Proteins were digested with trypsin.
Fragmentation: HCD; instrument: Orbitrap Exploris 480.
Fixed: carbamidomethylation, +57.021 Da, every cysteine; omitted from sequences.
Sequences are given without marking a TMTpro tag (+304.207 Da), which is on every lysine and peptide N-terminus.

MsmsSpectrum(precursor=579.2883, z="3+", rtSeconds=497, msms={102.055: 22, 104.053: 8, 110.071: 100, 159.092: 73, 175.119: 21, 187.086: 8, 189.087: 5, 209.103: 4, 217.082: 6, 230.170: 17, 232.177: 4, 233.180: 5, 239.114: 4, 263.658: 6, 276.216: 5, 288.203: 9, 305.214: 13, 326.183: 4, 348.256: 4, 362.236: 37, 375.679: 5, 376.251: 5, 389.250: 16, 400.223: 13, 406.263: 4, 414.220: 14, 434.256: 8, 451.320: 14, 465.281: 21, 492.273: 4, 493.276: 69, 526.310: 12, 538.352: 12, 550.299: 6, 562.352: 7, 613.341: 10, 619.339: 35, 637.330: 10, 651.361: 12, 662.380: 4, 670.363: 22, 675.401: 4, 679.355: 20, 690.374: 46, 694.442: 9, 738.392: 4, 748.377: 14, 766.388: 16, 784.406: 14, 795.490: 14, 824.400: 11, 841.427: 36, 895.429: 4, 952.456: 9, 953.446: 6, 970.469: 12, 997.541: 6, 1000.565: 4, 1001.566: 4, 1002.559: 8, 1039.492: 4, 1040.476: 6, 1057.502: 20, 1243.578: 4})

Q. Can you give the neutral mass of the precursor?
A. 1734.843 Da = 3 × (m/z − 1.00728).

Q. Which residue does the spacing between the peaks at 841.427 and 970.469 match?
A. The residue mass of glutamate (E) is 129.043, which matches the gap of 129.042.

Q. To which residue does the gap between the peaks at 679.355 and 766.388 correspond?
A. The spacing of 87.033 matches serine (S), whose residue mass is 87.032.

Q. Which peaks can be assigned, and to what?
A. 175.119 y1 +R, 288.203 y2 +I, 389.250 y3 +T, 526.310 y4 +H, 263.658 y4²⁺, 613.341 y5 +S, 670.363 y6 +G, 784.406 y7 +N, 841.427 y8 +G, 970.469 y9 +E, 1057.502 y10 +S, 1243.578 y11 +W, 362.236 b1 +G, 493.276 b2 +M, 679.355 b3 +W, 766.388 b4 +S, 895.429 b5 +E, 952.456 b6 +G, 824.400 y8-NH3, 953.446 y9-NH3, 1039.492 y10-H2O, 1040.476 y10-NH3, 748.377 b4-H2O, 465.281 a2, 651.361 a3, 738.392 a4, 189.087 internal SE-CO, 217.082 internal SE, 239.114 internal HT, 102.055 immonium E, 104.053 immonium M, 110.071 immonium H, 159.092 immonium W, 305.214 cleaved tag

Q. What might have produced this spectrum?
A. GMWSEGNGSHTIR, near certain, 99%

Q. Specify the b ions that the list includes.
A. b1, b2, b3, b4, b5 and b6.

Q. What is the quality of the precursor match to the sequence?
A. With a calculated m/z of 579.2884, the error comes to -0.1 ppm.